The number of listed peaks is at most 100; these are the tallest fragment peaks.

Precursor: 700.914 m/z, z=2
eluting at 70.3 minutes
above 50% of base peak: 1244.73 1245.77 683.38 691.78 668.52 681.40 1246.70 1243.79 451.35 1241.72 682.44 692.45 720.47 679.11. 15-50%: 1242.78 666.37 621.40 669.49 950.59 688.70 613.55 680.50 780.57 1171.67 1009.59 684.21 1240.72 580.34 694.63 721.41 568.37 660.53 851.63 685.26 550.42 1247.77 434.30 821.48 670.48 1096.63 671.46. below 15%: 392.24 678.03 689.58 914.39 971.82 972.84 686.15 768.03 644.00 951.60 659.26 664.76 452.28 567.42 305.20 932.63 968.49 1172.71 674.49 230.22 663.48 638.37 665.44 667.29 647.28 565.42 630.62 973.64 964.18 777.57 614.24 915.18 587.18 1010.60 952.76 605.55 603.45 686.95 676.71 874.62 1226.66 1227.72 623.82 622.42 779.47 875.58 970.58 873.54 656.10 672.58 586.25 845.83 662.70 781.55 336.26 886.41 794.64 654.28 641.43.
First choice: [+304.2071]-SGTAVTEK[+304.2071] (confidence 0.99)
Formula: C48[13C]14H107N11[15N]4O20
Calculated mass: 1399.8168 Da
Matched intensity: 27%
Organism: Homo sapiens
Measured neutral mass: 1399.813 Da
Order taken from the database: G2-T3
Assigned peaks:
451.35	y1
580.34	y2
681.40	y3
780.57	y4
851.63	y5
1009.59	y7
392.24	b1
550.42	b3
621.40	b4
720.47	b5
821.48	b6
950.59	b7
434.30	y1-NH3
663.48	y3-H2O
603.45	b4-H2O
932.63	b7-H2O
691.78	prec-H2O²⁺
452.28	y1 M+1
622.42	b4 M+1
721.41	b5 M+1
781.55	y4 M+1
951.60	b7 M+1
1010.60	y7 M+1

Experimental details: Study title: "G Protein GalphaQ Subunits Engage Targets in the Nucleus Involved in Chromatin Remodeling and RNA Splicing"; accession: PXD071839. Sample species: Homo sapiens. Biotin labeling (500 µM, 1 h), streptavidin pulldown, on-bead trypsin digestion, TMT10plex labeling, high-pH reversed-phase fractionation into 8 fractions; nano-LC C18 on Orbitrap Fusion with multinotch SPS-MS3; Proteome Discoverer 2.4. The protease used was trypsin. The instrument in this experiment was Orbitrap Fusion; ions were fragmented by CID. Fragment m/z values are accurate only to about 0.5.